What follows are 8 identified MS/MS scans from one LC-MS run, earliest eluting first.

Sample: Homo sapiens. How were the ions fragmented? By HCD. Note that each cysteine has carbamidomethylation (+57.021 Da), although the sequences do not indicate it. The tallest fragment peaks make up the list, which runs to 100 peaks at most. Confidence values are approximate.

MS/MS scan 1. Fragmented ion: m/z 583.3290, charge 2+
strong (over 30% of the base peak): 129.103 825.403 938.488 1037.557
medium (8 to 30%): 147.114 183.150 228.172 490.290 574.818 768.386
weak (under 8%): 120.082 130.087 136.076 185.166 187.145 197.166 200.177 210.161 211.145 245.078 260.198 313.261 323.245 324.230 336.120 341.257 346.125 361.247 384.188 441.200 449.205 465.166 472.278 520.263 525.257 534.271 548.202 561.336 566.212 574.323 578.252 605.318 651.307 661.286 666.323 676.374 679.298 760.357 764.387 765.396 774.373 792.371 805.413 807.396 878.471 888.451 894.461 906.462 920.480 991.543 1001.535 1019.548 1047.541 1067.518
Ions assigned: y1 +K 147.114, y2 +I 260.198, y3 +T 361.247, y4 +E 490.290, y5 +D 605.318, y6 +Y 768.386, y7 +G 825.403, y8 +L 938.488, y9 +V 1037.557, b2 +KV 228.172, b3 +L 341.257, b6 +GYD 676.374, b7 +E 805.413, b8 +T 906.462, b9 +I 1019.548, y1-H2O 129.103, y1-NH3 130.087, y4-H2O 472.278, y7-H2O 807.396, y8-H2O 920.480, b2-H2O 210.161, b2-NH3 211.145, b3-H2O 323.245, b3-NH3 324.230, b8-H2O 888.451, b9-H2O 1001.535, a2 200.177, a3 313.261, a8 878.471, precursor-H2O^2 574.323, precursor-NH3^2 574.818, DE internal 245.078, GYD internal 336.120, DET internal 346.125, LGYD internal 449.205, GYDE internal 465.166, immonium Y 136.076
Top candidate: KVLGYDETIK - firm, 99%

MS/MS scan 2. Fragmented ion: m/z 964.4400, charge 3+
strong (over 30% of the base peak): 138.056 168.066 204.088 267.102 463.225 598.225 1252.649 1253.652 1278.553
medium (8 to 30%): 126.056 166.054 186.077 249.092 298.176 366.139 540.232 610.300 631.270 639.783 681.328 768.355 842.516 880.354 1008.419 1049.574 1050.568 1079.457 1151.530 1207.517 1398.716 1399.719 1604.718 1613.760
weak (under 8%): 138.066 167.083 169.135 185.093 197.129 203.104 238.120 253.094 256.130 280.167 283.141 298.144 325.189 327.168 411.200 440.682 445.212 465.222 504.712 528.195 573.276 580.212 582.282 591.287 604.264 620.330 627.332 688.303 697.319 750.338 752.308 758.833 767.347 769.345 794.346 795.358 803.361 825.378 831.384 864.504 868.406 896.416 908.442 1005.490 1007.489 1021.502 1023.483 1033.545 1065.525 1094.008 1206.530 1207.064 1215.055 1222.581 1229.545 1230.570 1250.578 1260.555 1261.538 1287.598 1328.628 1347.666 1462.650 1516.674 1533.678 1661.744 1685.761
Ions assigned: y1 +M[Oxidation] 166.054, y2 +T 267.102, y4 +PV 463.225, y5 +Q 591.287, y11 1230.570, y12 +G 1287.598, y16 1613.760, b2 +DH 253.094, b6 598.225, b8 +PG 752.308, b9 +Q 880.354, b9^2 440.682, b10 +Q 1008.419, b10^2 504.712, b11 +A 1079.457, b11^2 540.232, b12 +Q 1207.517, b12^2 604.264, b13 +A 1278.553, b13^2 639.783, b14^2 +P 688.303, b15 +S 1462.650, b16 +A 1533.678, b16^2 767.347, b17 +A 1604.718, b18 +G 1661.744, b18^2 831.384, b25^2 1215.055, y2-CH4SO 203.104, y2-H2O 249.092, y4-H2O 445.212, y5-H2O 573.276, b6-H2O 580.212, b13-H2O 1260.555, b13-NH3 1261.538, b13-NH3^2 631.270, b16-NH3 1516.674, b16-NH3^2 758.833, b17-NH3^2 794.346, b25-NH3^2 1206.530, PS-H2O internal 167.083, PV-CO internal 169.135, PS internal 185.093, PV internal 197.129, APS-H2O internal 238.120, APS internal 256.130, PVT-H2O internal 280.167, PGQ internal 283.141, PEA internal 298.144, PVT internal 298.176, QPV internal 325.189, APSA internal 327.168, PGQQ internal 411.200, PGQQAQ internal 610.300
Top candidate: DHSSGNPGQQAQAPSAAGPEANLDQPVTM[Oxidation] - firm, 99%

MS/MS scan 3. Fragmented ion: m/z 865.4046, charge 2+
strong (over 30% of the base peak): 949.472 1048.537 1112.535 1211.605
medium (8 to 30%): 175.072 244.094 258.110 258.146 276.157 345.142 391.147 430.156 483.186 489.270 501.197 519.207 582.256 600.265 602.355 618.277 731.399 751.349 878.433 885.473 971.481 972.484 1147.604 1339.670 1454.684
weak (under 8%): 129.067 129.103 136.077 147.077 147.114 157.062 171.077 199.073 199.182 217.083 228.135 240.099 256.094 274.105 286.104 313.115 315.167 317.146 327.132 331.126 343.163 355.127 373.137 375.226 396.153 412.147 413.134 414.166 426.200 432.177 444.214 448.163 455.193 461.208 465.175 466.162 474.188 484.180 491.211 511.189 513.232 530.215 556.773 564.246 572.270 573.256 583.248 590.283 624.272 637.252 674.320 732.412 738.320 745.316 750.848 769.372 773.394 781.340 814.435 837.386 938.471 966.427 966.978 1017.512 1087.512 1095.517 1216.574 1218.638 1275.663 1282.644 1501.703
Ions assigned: y1 +K 147.114, y2 +E 276.157, y3 +V 375.226, y4 +N 489.270, y5 +I 602.355, y6 +E 731.399, y7 +M[Oxidation] 878.433, y8 +A 949.472, y9 +Y 1112.535, y9^2 556.773, y10 +V 1211.605, y11 +A 1282.644, y12 +G 1339.670, y13 +D 1454.684, b2 +SS 175.072, b4 +TD 391.147, b6 +GA 519.207, b7 +V 618.277, b8 +Y 781.340, y1-H2O 129.103, y2-H2O 258.146, y7-CH4SO 814.435, y8-CH4SO 885.473, y9-CH4SO 1048.537, y9-NH3 1095.517, y10-CH4SO 1147.604, y11-CH4SO 1218.638, y12-CH4SO 1275.663, y14-H2O^2 769.372, b2-H2O 157.062, b3-H2O 258.110, b4-H2O 373.137, b5-H2O 430.156, b6-H2O 501.197, b7-H2O 600.265, a2 147.077, a6 491.211, a7 590.283, GA internal 129.067, TD-H2O internal 199.073, TD internal 217.083, IN internal 228.135, DGA internal 244.094, TDG-H2O internal 256.094, TDG internal 274.105, NVE internal 343.163, TDGA internal 345.142, AM[Oxidation]EI internal 461.208, YAM[Oxidation]E internal 511.189, immonium Y 136.077
Top candidate: SSTDGAVYAM[Oxidation]EINVEK - firm, 99%

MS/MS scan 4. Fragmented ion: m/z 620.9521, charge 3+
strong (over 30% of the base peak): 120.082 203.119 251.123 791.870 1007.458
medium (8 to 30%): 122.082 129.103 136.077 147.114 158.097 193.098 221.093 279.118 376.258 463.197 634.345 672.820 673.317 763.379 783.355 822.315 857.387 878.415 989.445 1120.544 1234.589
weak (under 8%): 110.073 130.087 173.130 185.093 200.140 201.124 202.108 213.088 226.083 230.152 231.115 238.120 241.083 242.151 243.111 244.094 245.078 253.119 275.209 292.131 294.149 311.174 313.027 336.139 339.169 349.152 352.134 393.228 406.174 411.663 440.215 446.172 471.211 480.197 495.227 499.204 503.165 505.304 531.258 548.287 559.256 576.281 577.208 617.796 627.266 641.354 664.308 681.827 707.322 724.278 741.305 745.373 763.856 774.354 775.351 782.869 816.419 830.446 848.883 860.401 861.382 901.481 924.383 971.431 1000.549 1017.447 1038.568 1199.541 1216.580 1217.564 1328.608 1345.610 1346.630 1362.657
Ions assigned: y1 +K 147.114, y2 +K 275.209, y3 +T 376.258, y4 +E 505.304, y5 +E 634.345, y7 +DE 878.415, y8 +E 1007.458, y9 +I 1120.544, y10 +N 1234.589, y10^2 617.796, y11 +Q 1362.657, y11^2 681.827, y13^2 +GY 791.870, y14^2 +M 857.387, b2 +FM 279.118, b3 +G 336.139, b4 +Y 499.204, b5 +Q 627.266, b6 +N 741.305, y1-H2O 129.103, y1-NH3 130.087, y6-H2O 745.373, y7-H2O 860.401, y7-NH3 861.382, y8-H2O 989.445, y8-H2O^2 495.227, y10-H2O 1216.580, y10-NH3 1217.564, y11-NH3 1345.610, y11-H2O^2 672.820, y11-NH3^2 673.317, y13-H2O^2 782.869, y13-NH3^2 783.355, y14-NH3^2 848.883, b6-NH3 724.278, a2 251.123, a4 471.211, GY-CO internal 193.098, GY internal 221.093, TK internal 230.152, QN internal 243.111, ED internal 245.078, YQ internal 292.131, GYQ internal 349.152, MGY internal 352.134, YQN internal 406.174, GYQN internal 463.197, MGYQ internal 480.197, EDEE internal 503.165, immonium F 120.082, immonium Y 136.077
Top candidate: FMGYQNIEDEEETKK - firm, 99%

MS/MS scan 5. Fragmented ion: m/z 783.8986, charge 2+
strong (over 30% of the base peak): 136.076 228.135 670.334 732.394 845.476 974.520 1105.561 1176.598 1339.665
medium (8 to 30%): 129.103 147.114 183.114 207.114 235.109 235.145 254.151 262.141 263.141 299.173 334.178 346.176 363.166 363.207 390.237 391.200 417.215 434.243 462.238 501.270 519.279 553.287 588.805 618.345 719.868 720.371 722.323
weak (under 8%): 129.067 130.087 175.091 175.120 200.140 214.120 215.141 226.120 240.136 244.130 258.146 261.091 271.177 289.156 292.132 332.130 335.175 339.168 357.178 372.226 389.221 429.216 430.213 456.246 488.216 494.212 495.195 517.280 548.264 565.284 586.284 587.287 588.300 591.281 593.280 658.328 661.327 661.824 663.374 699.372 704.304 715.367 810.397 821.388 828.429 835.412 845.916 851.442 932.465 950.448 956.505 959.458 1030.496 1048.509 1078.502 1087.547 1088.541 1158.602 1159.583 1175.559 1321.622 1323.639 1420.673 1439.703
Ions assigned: y1 +K 147.114, y2 +D 262.141, y3 +K 390.237, y4 +E 519.279, y5 +V 618.345, y6 +N 732.394, y7 +I 845.476, y8 +E 974.520, y9 +M 1105.561, y9^2 553.287, y10 +A 1176.598, y10^2 588.805, y11 +Y 1339.665, y11^2 670.334, y12^2 +V 719.868, b2 +GA 129.067, b3 +V 228.135, b4 +Y 391.200, b5 +A 462.238, b6 +M 593.280, b7 +E 722.323, b8 +I 835.412, b10 +NV 1048.509, b13 +EKD 1420.673, y1-H2O 129.103, y1-NH3 130.087, y2-H2O 244.130, y3-H2O 372.226, y4-H2O 501.270, y6-NH3 715.367, y8-H2O 956.505, y9-H2O 1087.547, y9-NH3 1088.541, y10-H2O 1158.602, y10-NH3 1159.583, y11-H2O^2 661.327, y11-NH3^2 661.824, b7-H2O 704.304, b10-H2O 1030.496, a3 200.140, a4 363.207, a5 434.243, a6 565.284, YA-CO internal 207.114, NV internal 214.120, YA internal 235.109, VY-CO internal 235.145, EK-H2O internal 240.136, EK internal 258.146, ME internal 261.091, VY internal 263.141, AME internal 332.130, AVY internal 334.178, EIN-H2O internal 339.168, EIN internal 357.178, EINV internal 456.246, YAME internal 495.195, immonium Y 136.076, y12^2 M+1 720.371
Top candidate: GAVYAMEINVEKDK - firm, 99%

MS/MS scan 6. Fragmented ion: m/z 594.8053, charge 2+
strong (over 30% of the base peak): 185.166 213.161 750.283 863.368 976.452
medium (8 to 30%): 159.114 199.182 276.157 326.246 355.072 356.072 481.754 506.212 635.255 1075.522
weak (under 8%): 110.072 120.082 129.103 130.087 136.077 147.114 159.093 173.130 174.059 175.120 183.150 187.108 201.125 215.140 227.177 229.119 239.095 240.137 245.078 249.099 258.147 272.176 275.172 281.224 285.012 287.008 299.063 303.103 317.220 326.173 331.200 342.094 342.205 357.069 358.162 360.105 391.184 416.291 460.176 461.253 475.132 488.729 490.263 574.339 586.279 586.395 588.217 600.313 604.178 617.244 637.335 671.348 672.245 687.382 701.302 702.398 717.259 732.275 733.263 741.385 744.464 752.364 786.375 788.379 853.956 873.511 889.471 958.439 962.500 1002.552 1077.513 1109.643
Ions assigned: y1 +K 147.114, y2 +E 276.157, y3 +D 391.184, y4 +D 506.212, y5 +E 635.255, y6 +D 750.283, y7 +I 863.368, y8 +L 976.452, y8^2 488.729, y9 +V 1075.522, b2 +LV 213.161, b3 +L 326.246, y1-H2O 129.103, y1-NH3 130.087, y2-H2O 258.147, y5-H2O 617.244, y6-H2O 732.275, y6-NH3 733.263, y8-H2O 958.439, a2 185.166, LI-CO internal 199.182, ID-CO internal 201.125, LI internal 227.177, ID internal 229.119, DE internal 245.078, DED-H2O internal 342.094, LID internal 342.205, IDE internal 358.162, DED internal 360.105, DEDD internal 475.132
Top candidate: LVLIDEDDEK - firm, 99%

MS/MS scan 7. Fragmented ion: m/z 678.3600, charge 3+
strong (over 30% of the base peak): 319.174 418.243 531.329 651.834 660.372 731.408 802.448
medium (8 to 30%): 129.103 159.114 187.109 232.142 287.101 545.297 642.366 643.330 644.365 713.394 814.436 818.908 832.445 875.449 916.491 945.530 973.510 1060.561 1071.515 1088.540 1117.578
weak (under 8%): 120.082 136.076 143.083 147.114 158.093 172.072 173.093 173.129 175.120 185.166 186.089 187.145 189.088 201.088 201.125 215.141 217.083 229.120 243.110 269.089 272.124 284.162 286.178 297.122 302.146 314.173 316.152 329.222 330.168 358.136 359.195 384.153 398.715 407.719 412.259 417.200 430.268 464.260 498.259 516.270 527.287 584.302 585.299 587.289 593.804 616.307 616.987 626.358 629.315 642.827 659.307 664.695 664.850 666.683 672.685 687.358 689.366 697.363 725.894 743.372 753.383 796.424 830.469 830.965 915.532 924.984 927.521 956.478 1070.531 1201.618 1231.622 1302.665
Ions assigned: y1 +R 175.120, y2 +G 232.142, y3 +S 319.174, y4 +V 418.243, y5 +L 531.329, y6 +E 660.372, y8 +AA 802.448, y9 +N 916.491, y10 +G 973.510, y11 +D 1088.540, y12 +I 1201.618, b3 +KTV 329.222, b4 +T 430.268, b5 +D 545.297, b6 +V 644.365, b8 +ST 832.445, b9 +I 945.530, b10 +D 1060.561, b11 +G 1117.578, b12 +N 1231.622, b13 +A 1302.665, b13^2 651.834, b14^2 +A 687.358, y1-NH3 158.093, y3-NH3 302.146, y6-H2O 642.366, y10-NH3 956.478, y11-H2O 1070.531, y11-NH3 1071.515, b4-H2O 412.259, b5-H2O 527.287, b6-H2O 626.358, b6-NH3^2 314.173, b7-H2O 713.394, b8-H2O 814.436, b8-H2O^2 407.719, b9-H2O 927.521, b9-H2O^2 464.260, b13-H2O^2 642.827, precursor-NH3^3 672.685, AA internal 143.083, VS-CO internal 159.114, GN internal 172.072, AE-CO internal 173.093, TV-CO internal 173.129, NA internal 186.089, VS internal 187.109, TI-CO internal 187.145, ST internal 189.088, AE internal 201.088, TV internal 201.125, TI internal 215.141, TD internal 217.083, ID internal 229.120, GNA internal 243.110, AAE internal 272.124, DGN internal 287.101, VTD internal 316.152, TID internal 330.168, DGNA internal 358.136, TVTD internal 417.200, b13-H2O^2 M+1 643.330
Top candidate: KTVTDVSTIDGNAAELVSGR - firm, 99%

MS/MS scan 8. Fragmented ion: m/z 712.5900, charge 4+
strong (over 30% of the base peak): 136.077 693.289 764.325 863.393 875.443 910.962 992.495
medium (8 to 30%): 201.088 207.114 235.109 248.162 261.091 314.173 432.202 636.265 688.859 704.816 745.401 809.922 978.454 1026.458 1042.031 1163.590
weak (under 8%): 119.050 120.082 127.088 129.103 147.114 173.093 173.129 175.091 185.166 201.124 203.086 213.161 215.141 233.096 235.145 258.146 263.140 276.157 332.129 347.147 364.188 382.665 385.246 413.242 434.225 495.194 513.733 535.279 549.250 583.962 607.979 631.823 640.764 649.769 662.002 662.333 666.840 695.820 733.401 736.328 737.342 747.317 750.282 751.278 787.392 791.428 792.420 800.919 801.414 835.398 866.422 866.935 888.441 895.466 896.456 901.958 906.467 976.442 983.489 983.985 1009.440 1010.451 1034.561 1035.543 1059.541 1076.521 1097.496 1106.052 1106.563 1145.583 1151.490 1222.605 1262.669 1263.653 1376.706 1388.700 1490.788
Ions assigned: y1 +K 147.114, y2 +T 248.162, y4 +GE 434.225, y5 +T 535.279, y7 +KQ 791.428, y8 +D 906.467, y9 +K 1034.561, y10 +E 1163.590, y11 +V 1262.669, y12 +N 1376.706, y12^2 688.859, y13^2 +I 745.401, y14^2 +E 809.922, y15^2 +M 875.443, y15^3 583.962, y16^2 +A 910.962, y17^2 +Y 992.495, y17^3 662.002, y18^2 +V 1042.031, y20^2 +GA 1106.052, y1-H2O 129.103, y8-H2O 888.441, y10-H2O 1145.583, y14-H2O^2 800.919, y14-NH3^2 801.414, y15-NH3^2 866.935, y16-H2O^2 901.958, y17-H2O^2 983.489, y17-NH3^2 983.985, b10-H2O 1009.440, AM-CO internal 175.091, AM internal 203.086, FS-CO internal 207.114, ME-CO internal 233.096, FS internal 235.109, VY-CO internal 235.145, EK internal 258.146, ME internal 261.091, VY internal 263.140, AME internal 332.129, YAME internal 495.194, immonium F 120.082, immonium Y 136.077, y17^3 M+1 662.333, b10-H2O M+1 1010.451, y20^2 M+1 1106.563
Top candidate: [Acetyl]-GFSSTDGAVYAMEINVEKDKQTGETK - firm, 99%